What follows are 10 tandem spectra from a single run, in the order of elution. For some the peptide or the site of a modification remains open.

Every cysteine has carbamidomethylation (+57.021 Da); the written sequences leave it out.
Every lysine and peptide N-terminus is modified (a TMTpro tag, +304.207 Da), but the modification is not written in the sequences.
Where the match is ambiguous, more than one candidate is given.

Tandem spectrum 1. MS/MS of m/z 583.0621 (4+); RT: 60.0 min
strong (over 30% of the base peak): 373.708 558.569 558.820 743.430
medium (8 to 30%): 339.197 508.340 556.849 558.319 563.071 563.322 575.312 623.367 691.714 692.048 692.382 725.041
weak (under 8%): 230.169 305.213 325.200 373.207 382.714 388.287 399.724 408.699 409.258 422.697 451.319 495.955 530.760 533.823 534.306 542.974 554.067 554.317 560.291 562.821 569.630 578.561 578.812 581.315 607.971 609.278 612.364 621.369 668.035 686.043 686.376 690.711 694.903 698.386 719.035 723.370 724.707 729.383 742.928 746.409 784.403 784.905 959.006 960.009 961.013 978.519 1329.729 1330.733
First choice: RSES[Phospho]PFEGKN[Deamidated]GK (90%)
Modified residues: phosphorylation on S4 and deamidation on N10
Molecular formula: C80[13C]21H165N20[15N]6O33P
Mass error: -4.4 ppm
Intensity explained: 65%
Fragment matches: 451.319 = y1 +K, 508.340 = y2 +G, 623.367 = y3 +N[Deamidated], 556.849 = y5²⁺ +GK, 621.369 = y6²⁺ +E, 694.903 = y7²⁺ +F, 743.430 = y8²⁺ +P, 495.955 = y8³⁺, 339.197 = b3²⁺ +RSE, 422.697 = b4²⁺ +S[Phospho], 609.278 = b7²⁺ +PFE, 569.630 = b9³⁺ +GK, 607.971 = b10³⁺ +N[Deamidated], 612.364 = y6-H2O²⁺, 746.409 = b4-H3PO4, 373.708 = b4-H3PO4²⁺, 560.291 = b7-H3PO4²⁺, 558.569 = precursor-H3PO4⁴⁺, 578.561 = precursor-H2O⁴⁺, 578.812 = precursor-NH3⁴⁺, 978.519 = internal-PFEGKN[Deamidated], 305.213 = intact tag, 558.820 = precursor-H3PO4⁴⁺ iso1

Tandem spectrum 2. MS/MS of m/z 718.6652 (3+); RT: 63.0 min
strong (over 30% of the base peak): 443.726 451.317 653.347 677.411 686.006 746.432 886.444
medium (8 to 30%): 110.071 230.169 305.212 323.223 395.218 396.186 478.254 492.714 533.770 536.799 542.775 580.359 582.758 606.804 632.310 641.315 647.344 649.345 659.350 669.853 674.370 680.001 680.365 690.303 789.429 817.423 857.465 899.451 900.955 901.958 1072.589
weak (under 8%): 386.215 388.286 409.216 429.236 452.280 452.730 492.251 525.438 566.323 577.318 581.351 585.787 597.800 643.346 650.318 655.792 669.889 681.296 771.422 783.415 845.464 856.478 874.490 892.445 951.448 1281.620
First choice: FNGGHS[Phospho]PTQS[Phospho]PEK (99%)
Modified residues: phosphorylation on S6 and phosphorylation on S10
Molecular formula: C75[13C]14H140N20[15N]4O33P2
Mass error: -4.8 ppm
Intensity explained: 55%
Fragment matches: 451.317 = y1 +K, 580.359 = y2 +E, 677.411 = y3 +P, 585.787 = y7²⁺, 452.280 = b1 +F, 566.323 = b2 +N, 680.365 = b4 +GG, 817.423 = b5 +H, 409.216 = b5²⁺, 492.714 = b6²⁺ +S[Phospho], 655.792 = b9²⁺ +PTQ, 746.432 = y4-H3PO4, 874.490 = y5-H3PO4, 1072.589 = y7-H3PO4, 536.799 = y7-H3PO4²⁺, 886.444 = b6-H3PO4, 443.726 = b6-H3PO4²⁺, 492.251 = b7-H3PO4²⁺, 542.775 = b8-H3PO4²⁺, 582.758 = b8-H2O²⁺, 606.804 = b9-H3PO4²⁺, 690.303 = b10-H3PO4²⁺, 789.429 = a5, 686.006 = precursor-H3PO4³⁺, 110.071 = imm(H), 305.212 = intact tag

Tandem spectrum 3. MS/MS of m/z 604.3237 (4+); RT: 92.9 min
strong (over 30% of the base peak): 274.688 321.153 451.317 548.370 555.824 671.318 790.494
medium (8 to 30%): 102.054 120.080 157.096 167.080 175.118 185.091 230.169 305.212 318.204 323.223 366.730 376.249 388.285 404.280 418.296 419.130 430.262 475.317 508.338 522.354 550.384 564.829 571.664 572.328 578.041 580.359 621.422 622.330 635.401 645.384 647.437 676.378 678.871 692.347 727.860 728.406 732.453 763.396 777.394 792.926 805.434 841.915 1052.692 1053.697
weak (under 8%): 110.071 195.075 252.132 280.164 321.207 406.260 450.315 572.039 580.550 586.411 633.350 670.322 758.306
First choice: TRLS[Phospho]EPGTDLVEPSPK (65%); alternatively TRLSEPGT[Phospho]DLVEPSPK (25%)
Fragment matches for the first candidate: 451.317 = y1 +K, 548.370 = y2 +P, 274.688 = y2²⁺, 635.401 = y3 +S, 318.204 = y3²⁺, 732.453 = y4 +P, 366.730 = y4²⁺, 406.260 = b1 +T, 671.318 = b9²⁺, 727.860 = b10²⁺ +L, 777.394 = b11²⁺ +V, 841.915 = b12²⁺ +E, 622.330 = b9-H3PO4²⁺, 678.871 = b10-H3PO4²⁺, 728.406 = b11-H3PO4²⁺, 792.926 = b12-H3PO4²⁺, 157.096 = internal-PS-CO, 167.080 = internal-PS-H2O, 185.091 = internal-PS, 102.054 = imm(E), 305.212 = intact tag

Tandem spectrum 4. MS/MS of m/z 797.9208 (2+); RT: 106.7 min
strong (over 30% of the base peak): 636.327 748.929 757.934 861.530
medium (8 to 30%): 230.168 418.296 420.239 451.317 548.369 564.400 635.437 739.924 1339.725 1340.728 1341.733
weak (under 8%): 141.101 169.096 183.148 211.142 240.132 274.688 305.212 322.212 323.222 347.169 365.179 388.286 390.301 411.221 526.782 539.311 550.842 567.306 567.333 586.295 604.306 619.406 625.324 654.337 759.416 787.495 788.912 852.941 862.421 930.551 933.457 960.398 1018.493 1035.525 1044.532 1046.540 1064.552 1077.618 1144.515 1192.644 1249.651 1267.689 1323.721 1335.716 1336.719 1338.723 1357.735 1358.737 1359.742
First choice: DFS[Phospho]PEALK (99%)
Modified residues: phosphorylation on S3
Molecular formula: C57[13C]14H114N11[15N]4O23P
Mass error: -1.9 ppm
Intensity explained: 52%
Fragment matches: 451.317 = y1 +K, 564.400 = y2 +L, 635.437 = y3 +A, 861.530 = y5 +PE, 420.239 = b1 +D, 567.306 = b2 +F, 960.398 = b5 +S[Phospho]PE, 1144.515 = b7 +AL, 930.551 = y6-H3PO4, 1077.618 = y7-H3PO4, 636.327 = b3-H3PO4, 862.421 = b5-H3PO4, 933.457 = b6-H3PO4, 1046.540 = b7-H3PO4, 539.311 = a2, 748.929 = precursor-H3PO4²⁺, 788.912 = precursor-H2O²⁺, 411.221 = internal-PEAL, 305.212 = intact tag

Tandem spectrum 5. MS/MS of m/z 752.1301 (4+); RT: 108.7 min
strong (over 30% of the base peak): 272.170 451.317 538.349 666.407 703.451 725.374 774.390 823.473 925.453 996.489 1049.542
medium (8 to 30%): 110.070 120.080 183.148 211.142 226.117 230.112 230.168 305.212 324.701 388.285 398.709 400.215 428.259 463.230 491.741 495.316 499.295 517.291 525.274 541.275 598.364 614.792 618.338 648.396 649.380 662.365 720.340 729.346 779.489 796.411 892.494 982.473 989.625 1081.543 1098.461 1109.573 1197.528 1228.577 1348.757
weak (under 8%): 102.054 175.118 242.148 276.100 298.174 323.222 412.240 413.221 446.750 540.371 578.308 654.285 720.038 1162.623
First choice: PDTSS[Phospho]PEVM[Oxidation]QTQVESPLLQSK (75%); alternatively PDTS[Phospho]SPEVM[Oxidation]QTQVESPLLQSK (20%)
Fragment matches for the first candidate: 451.317 = y1 +K, 538.349 = y2 +S, 666.407 = y3 +Q, 779.489 = y4 +L, 989.625 = y6 +PL, 495.316 = y6²⁺, 517.291 = b2 +PD, 618.338 = b3 +T, 1098.461 = b7, 1197.528 = b8 +V, 648.396 = y3-H2O, 649.380 = y3-NH3, 324.701 = y3-H2O²⁺, 774.390 = b5-H3PO4, 298.174 = internal-SPL, 102.054 = imm(E), 305.212 = intact tag

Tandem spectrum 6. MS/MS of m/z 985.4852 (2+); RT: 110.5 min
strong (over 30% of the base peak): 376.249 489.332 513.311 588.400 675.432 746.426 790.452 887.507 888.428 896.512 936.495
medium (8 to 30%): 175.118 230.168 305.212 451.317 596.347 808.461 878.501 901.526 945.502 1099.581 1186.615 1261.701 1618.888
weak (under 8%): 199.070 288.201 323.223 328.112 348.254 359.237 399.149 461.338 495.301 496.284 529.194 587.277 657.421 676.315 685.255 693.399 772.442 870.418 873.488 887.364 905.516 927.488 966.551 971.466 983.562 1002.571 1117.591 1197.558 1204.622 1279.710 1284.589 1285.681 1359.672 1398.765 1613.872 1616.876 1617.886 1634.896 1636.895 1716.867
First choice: ALVSPET[Phospho]PPT[Phospho]PGALR (99%)
Modified residues: phosphorylation on T7 and phosphorylation on T10
Molecular formula: C75[13C]7H139N19[15N]2O30P2
Mass error: -4.5 ppm
Intensity explained: 56%
Fragment matches: 175.118 = y1 +R, 288.201 = y2 +L, 359.237 = y3 +A, 513.311 = y5 +PG, 888.428 = y8 +PPT[Phospho], 376.249 = b1 +A, 489.332 = b2 +L, 588.400 = b3 +V, 675.432 = b4 +S, 901.526 = b6 +PE, 496.284 = y5-NH3, 596.347 = y6-H3PO4, 676.315 = y6-H2O, 693.399 = y7-H3PO4, 790.452 = y8-H3PO4, 870.418 = y8-H2O, 971.466 = y9-H3PO4, 1197.558 = y11-H3PO4, 1284.589 = y12-H3PO4, 657.421 = b4-H2O, 1359.672 = b10-H3PO4, 348.254 = a1, 461.338 = a2, 936.495 = precursor-H3PO4²⁺, 305.212 = intact tag

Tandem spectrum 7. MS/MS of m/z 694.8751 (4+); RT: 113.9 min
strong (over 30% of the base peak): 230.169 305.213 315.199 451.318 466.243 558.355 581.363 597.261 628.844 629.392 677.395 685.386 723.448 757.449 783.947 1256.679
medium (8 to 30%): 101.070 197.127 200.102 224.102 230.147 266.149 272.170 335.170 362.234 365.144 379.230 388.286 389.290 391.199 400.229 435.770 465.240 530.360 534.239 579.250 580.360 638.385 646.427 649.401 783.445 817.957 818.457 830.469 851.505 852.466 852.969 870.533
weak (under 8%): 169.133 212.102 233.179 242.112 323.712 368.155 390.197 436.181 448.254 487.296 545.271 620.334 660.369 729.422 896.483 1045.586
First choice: GPVAQLSSS[Phospho]PVLPNGHQPLLQPR (90%); alternatively GPVAQLS[Phospho]SSPVLPNGHQPLLQPR (5%)
Modified residues: phosphorylation on S9
Molecular formula: C114[13C]7H200N33[15N]2O37P
Mass error: -1.6 ppm
Intensity explained: 51%
Fragment matches for the first candidate: 272.170 = y2 +PR, 400.229 = y3 +Q, 723.448 = y6 +PLL, 851.505 = y7 +Q, 1045.586 = y9 +GH, 1256.679 = y11 +PN, 628.844 = y11²⁺, 685.386 = y12²⁺ +L, 783.445 = y14²⁺ +PV, 362.234 = b1 +G, 558.355 = b3 +PV, 629.392 = b4 +A, 757.449 = b5 +Q, 870.533 = b6 +L, 620.334 = y11-NH3²⁺, 817.957 = y15-H3PO4²⁺, 530.360 = a3, 169.133 = internal-PV-CO, 197.127 = internal-PV, 200.102 = internal-AQ, 212.102 = internal-PN, 534.239 = internal-PNGHQ, 101.070 = imm(Q), 305.213 = intact tag, 783.947 = y14²⁺ iso1, 818.457 = y15-H3PO4²⁺ iso1

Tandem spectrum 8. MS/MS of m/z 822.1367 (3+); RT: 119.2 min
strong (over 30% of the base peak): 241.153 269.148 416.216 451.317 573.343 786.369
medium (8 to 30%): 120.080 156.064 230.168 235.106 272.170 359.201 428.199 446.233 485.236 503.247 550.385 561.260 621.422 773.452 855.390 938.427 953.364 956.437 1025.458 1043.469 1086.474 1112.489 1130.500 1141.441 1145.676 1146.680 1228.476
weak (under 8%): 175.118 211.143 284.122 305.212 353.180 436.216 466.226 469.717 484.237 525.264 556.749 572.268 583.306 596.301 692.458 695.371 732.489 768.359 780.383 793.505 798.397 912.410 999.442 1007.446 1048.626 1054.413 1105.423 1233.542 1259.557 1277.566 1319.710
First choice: VVGS[Phospho]APTPLLPPSATAAVK (70%); alternatively VVGSAPT[Phospho]PLLPPSATAAVK (15%)
Fragment matches for the first candidate: 451.317 = y1 +K, 550.385 = y2 +V, 621.422 = y3 +A, 692.458 = y4 +A, 793.505 = y5 +T, 1048.626 = y8 +PSA, 1145.676 = y9 +P, 573.343 = y9²⁺, 798.397 = b5, 1319.710 = b10, 305.212 = intact tag, 1146.680 = y9 iso1

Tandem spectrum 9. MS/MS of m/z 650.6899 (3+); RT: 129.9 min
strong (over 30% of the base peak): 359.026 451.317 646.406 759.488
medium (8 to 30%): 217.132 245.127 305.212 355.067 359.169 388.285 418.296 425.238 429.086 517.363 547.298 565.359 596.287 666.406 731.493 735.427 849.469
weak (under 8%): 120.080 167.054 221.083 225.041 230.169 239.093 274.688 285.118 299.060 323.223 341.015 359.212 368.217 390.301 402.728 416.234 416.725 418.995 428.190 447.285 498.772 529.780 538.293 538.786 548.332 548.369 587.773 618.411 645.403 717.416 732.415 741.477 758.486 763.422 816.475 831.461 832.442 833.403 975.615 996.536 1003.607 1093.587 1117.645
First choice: IVEIPFNS[Phospho]TNK (98%)
Modified residues: phosphorylation on S8
Molecular formula: C73[13C]14H143N16[15N]4O27P
Mass error: -2.1 ppm
Intensity explained: 72%
Fragment matches: 451.317 = y1 +K, 565.359 = y2 +N, 666.406 = y3 +T, 833.403 = y4 +S[Phospho], 596.287 = y7²⁺ +PFN, 418.296 = b1 +I, 517.363 = b2 +V, 646.406 = b3 +E, 759.488 = b4 +I, 1003.607 = b6 +PF, 1117.645 = b7 +N, 548.332 = y2-NH3, 735.427 = y4-H3PO4, 368.217 = y4-H3PO4²⁺, 849.469 = y5-H3PO4, 425.238 = y5-H3PO4²⁺, 996.536 = y6-H3PO4, 498.772 = y6-H3PO4²⁺, 1093.587 = y7-H3PO4, 547.298 = y7-H3PO4²⁺, 587.773 = y7-NH3²⁺, 741.477 = b4-H2O, 390.301 = a1, 618.411 = a3, 731.493 = a4, 975.615 = a6, 217.132 = internal-PF-CO, 245.127 = internal-PF, 359.169 = internal-PFN, 120.080 = imm(F), 305.212 = intact tag

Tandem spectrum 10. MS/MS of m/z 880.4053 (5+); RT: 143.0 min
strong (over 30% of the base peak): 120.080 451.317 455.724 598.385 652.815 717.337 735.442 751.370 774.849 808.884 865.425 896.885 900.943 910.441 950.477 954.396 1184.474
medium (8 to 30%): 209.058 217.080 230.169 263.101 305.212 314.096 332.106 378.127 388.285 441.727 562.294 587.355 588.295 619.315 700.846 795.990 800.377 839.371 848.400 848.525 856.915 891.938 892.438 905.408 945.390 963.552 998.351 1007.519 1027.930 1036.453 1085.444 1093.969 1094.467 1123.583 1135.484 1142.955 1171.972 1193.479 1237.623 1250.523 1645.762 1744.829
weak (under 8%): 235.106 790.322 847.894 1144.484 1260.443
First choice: GRS[Phospho]PQPPAEEDEDDFDDTLVAIDTYNCDLHFK (98%)
Modified residues: phosphorylation on S3
Molecular formula: C175[13C]14H284N43[15N]4O69PS
Mass error: -1.5 ppm
Intensity explained: 89%
Fragment matches: 451.317 = y1 +K, 598.385 = y2 +F, 735.442 = y3 +H, 848.525 = y4 +L, 963.552 = y5 +D, 1123.583 = y6 +C, 562.294 = y6²⁺, 1237.623 = y7 +N, 619.315 = y7²⁺, 700.846 = y8²⁺ +Y, 751.370 = y9²⁺ +T, 808.884 = y10²⁺ +D, 865.425 = y11²⁺ +I, 900.943 = y12²⁺ +A, 950.477 = y13²⁺ +V, 910.441 = b5, 455.724 = b5²⁺, 588.295 = b8²⁺ +PPA, 652.815 = b9²⁺ +E, 717.337 = b10²⁺ +E, 774.849 = b11²⁺ +D, 839.371 = b12²⁺ +E, 896.885 = b13²⁺ +D, 954.396 = b14²⁺ +D, 1027.930 = b15²⁺ +F, 1085.444 = b16²⁺ +D, 1142.955 = b17²⁺ +D, 1193.479 = b18²⁺ +T, 800.377 = y10-NH3²⁺, 856.915 = y11-NH3²⁺, 891.938 = y12-H2O²⁺, 587.355 = b3-H3PO4, 892.438 = b5-H2O, 847.894 = b13-H3PO4²⁺, 905.408 = b14-H3PO4²⁺, 945.390 = b14-H2O²⁺, 1036.453 = b16-H3PO4²⁺, 1093.969 = b17-H3PO4²⁺, 1144.484 = b18-H3PO4²⁺, 1184.474 = b18-H2O²⁺, 217.080 = internal-DT, 235.106 = internal-DF-CO, 263.101 = internal-DF, 314.096 = internal-DDT-H2O, 332.106 = internal-DDT, 378.127 = internal-DDF, 120.080 = imm(F), 305.212 = intact tag, 848.400 = b13-H3PO4²⁺ iso1, 1094.467 = b17-H3PO4²⁺ iso1

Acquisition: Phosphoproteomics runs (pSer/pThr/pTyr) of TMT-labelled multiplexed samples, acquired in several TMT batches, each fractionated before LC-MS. Experimental condition: fraction: 6. Peptides were produced with trypsin as the protease. Frag. method: HCD.